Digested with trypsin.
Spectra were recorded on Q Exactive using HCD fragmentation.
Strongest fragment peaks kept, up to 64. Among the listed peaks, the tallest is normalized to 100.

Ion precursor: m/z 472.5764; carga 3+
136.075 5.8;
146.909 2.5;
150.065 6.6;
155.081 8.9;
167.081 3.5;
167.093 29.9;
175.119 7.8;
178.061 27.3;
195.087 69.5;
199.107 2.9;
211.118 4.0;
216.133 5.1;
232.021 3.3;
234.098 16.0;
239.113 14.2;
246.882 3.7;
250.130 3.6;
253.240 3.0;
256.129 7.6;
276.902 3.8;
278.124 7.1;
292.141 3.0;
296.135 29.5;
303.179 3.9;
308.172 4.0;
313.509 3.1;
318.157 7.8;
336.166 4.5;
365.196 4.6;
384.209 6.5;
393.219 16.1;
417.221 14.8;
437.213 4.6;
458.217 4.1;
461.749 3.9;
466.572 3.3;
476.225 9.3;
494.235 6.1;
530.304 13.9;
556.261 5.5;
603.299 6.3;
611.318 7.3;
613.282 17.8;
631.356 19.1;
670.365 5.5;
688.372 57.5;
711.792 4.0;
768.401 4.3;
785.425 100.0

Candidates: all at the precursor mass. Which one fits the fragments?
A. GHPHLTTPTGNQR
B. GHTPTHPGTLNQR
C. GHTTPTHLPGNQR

B fits best. Compare the matched b and y ions: 6 for A, 13 for B and 8 for C.

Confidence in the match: 99%
What each peak is: y1 (175.119); y2 (303.179); y3 (417.221); y4 (530.304); y5 (631.356); y6 (688.372); y7 (785.425); y7++ (393.219); y8++ (461.749); y11++ (611.318); b2 (195.087); b3 (296.135); b5 (494.235); y6-H2O (670.365); y7-NH3 (768.401); y7-H2O++ (384.209); b3-H2O (278.124); b5-H2O (476.225); b6-H2O (613.282); a2 (167.093); parent-H2O+++ (466.572); int(PG) (155.081); int(TP) (199.107); int(HT-CO) (211.118); int(HT) (239.113); int(PGT) (256.129); int(HPG) (292.141); int(HTP-H2O) (318.157); int(HTP) (336.166); int(HTPT) (437.213)